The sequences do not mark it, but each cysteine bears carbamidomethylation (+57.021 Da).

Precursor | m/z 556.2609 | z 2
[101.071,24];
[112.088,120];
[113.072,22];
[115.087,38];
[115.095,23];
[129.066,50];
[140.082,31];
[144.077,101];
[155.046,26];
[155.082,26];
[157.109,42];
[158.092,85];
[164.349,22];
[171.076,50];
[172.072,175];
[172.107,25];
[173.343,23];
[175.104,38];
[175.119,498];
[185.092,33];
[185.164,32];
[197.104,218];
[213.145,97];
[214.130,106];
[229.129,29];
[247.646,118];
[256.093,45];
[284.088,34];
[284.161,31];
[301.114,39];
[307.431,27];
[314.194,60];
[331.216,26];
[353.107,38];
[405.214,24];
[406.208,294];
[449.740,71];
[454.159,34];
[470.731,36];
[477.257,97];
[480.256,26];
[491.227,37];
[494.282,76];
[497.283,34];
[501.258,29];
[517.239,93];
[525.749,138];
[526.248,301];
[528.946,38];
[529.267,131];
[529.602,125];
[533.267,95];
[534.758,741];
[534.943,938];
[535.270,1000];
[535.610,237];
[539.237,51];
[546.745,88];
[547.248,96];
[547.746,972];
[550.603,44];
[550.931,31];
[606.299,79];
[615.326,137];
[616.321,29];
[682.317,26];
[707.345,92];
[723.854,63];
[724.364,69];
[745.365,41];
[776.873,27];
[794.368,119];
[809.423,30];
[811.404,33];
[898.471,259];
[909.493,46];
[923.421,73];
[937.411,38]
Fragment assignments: 175.119 = y1 +R, 331.216 = y2 +R, 494.282 = y3 +Y, 724.364 = y5 +TE, 811.404 = y6 +S, 406.208 = y6²⁺, 470.731 = y7²⁺ +E, 172.072 = b1 +[Carbamyl]-Q, 301.114 = b2 +E, 937.411 = b7, 157.109 = y1-H2O, 158.092 = y1-NH3, 314.194 = y2-NH3, 477.257 = y3-NH3, 606.299 = y4-NH3, 707.345 = y5-NH3, 794.368 = y6-NH3, 923.421 = y7-NH3, 284.088 = b2-NH3, 144.077 = a1, 547.248 = precursor-H2O²⁺, 547.746 = precursor-NH3²⁺, 101.071 = imm Q, 112.088 = imm R-NH3
Interpretation: [Carbamyl]-QESTEYRR (likely)
Observed mass: 1110.507 Da

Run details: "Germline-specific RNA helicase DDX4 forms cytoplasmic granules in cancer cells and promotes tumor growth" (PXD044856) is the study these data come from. The sample originates from Homo sapiens. The study examines the germline-specific RNA helicase DDX4, which forms cytoplasmic ribonucleoprotein granules in tumors, and identifies its interacting proteins. DDX4 was immunoprecipitated in duplicate and compared with a control IgG immunoprecipitation, followed by LC-MS/MS. Sample conditions: treatment: anti-DDX4 immunoprecipitation; extract: immunoprecipitate. enzyme=trypsin. The peptide ions were fragmented by HCD; the mass spectrometer was LTQ Orbitrap Elite.